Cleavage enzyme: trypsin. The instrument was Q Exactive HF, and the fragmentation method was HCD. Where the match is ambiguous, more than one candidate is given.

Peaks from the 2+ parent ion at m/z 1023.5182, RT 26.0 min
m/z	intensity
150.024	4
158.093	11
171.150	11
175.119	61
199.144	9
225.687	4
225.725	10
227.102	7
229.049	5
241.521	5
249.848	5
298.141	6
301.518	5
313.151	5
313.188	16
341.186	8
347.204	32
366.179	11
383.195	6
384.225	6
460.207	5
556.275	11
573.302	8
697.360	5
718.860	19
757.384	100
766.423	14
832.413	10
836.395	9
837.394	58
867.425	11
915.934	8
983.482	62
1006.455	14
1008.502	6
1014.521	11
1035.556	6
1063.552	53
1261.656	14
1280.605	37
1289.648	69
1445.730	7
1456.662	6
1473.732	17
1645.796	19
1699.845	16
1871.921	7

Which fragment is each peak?
158.093 (y1-NH3), 171.150 (a2), 175.119 (y1), 199.144 (b2), 227.102 (PE internal), 298.141 (APE internal), 313.188 (b3), 347.204 (y3), 384.225 (b4), 556.275 (y5-NH3), 573.302 (y5), 718.860 (y13(2+)), 757.384 (y7), 766.423 (b7), 867.425 (y16(2+)), 915.934 (y17-NH3(2+)), 983.482 (y9), 1014.521 (prec-H2O(2+)), 1035.556 (a10), 1063.552 (b10), 1261.656 (a12), 1280.605 (y12), 1289.648 (b12), 1445.730 (a14), 1473.732 (b14), 1645.796 (y15-NH3), 1699.845 (b16), 1871.921 (b18)

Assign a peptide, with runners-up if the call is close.
#1 VVNAPERPAEPEPSPEATR, probability 0.99

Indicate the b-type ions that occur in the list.
b2, b3, b4, b7, b10, b12, b14, b16 and b18.

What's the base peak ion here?
That peak, m/z 757.384, is y7: the last 7 residues (PSPEATR), charge 1+.